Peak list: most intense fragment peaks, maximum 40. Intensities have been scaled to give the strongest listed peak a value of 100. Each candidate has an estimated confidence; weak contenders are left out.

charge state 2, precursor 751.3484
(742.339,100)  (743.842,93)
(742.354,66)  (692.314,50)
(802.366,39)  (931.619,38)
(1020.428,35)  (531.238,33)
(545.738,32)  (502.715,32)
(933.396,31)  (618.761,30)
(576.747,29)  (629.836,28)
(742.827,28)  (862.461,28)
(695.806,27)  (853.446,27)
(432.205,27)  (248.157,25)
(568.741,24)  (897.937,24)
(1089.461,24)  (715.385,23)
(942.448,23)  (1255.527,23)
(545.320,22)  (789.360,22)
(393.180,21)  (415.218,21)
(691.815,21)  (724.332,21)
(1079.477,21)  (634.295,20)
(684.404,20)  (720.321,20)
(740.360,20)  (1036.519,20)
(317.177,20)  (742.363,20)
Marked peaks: 248.157 (y2 +KT); 942.448 (y10); 432.205 (b4); 802.366 (b9); 933.396 (b10 +M); 1020.428 (b11 +S); 691.815 (b14++ +SFK); 1089.461 (b12-H2O); 618.761 (b13-H2O++); 317.177 (a3); 742.339 (prec-H2O++); 742.827 (prec-NH3++)
Interpretation: MRGSQAGGGMSSFKT, almost certain
Formula: C60H100N20O21S2
Theoretical neutral mass: 1500.6813 Da
Mass error: +0.6 ppm
Matched intensity: 33%
Protein's organism: Mus musculus
Precursor neutral mass: 1500.682 Da
Order taken from the database: M1-S4, A6-G9, S12-F13

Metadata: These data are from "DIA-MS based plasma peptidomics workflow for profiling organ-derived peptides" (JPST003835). The sample is from Mus musculus. Conditions of this sample: material: muscle; extract: endogenous peptide extract. Digestion: none; peptides measured without protease treatment. The data come from timsTOF HT.